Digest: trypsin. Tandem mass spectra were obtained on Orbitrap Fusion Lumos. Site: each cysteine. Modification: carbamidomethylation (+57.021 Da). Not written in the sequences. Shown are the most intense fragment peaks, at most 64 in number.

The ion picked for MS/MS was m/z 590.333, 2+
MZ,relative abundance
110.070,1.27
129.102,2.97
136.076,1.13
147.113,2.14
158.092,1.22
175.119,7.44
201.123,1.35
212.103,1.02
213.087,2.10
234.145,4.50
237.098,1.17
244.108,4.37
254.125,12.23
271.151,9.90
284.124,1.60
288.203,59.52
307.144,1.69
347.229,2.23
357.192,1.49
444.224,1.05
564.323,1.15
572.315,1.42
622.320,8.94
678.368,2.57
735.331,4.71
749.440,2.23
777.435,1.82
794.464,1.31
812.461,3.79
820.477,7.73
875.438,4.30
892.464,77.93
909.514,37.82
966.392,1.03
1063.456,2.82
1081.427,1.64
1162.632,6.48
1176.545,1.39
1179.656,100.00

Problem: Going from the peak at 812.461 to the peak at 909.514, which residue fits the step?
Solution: gap=97.053; residue=proline (P); residue mass=97.053

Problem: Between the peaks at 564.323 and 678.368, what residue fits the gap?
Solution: The observed gap, 114.045, agrees with the residue mass of asparagine (N), 114.043.

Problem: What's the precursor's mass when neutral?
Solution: The neutral mass is 1178.651 Da, from (m/z − 1.00728) × 2.

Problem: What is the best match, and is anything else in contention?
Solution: NRPPVNVDIR
Confidence: 99%
Alternatives: nothing close

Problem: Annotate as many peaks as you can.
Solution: 158.092 (y1-NH3+), 175.119 (y1+), 254.125 (b2-NH3+), 271.151 (b2+), 288.203 (y2+), 564.323 (b5+), 622.320 (internal PPVNVD), 678.368 (b6+), 749.440 (a7+), 777.435 (b7+), 812.461 (y7+), 875.438 (b8-NH3+), 892.464 (b8+), 909.514 (y8+), 1179.656 (prec+)

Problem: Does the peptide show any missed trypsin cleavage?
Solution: None were missed.

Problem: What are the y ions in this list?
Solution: y1, y2, y7 and y8.

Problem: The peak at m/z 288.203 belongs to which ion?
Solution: The peak at m/z 288.203 is assigned to y2+, which represents the last 2 residues (IR), charge 1+.

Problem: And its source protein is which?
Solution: EF-hand domain-containing family member C2 (g.39565, A0A1B6GT53, Cuerna arida), residues 400 to 409 (shared; other genes: 1).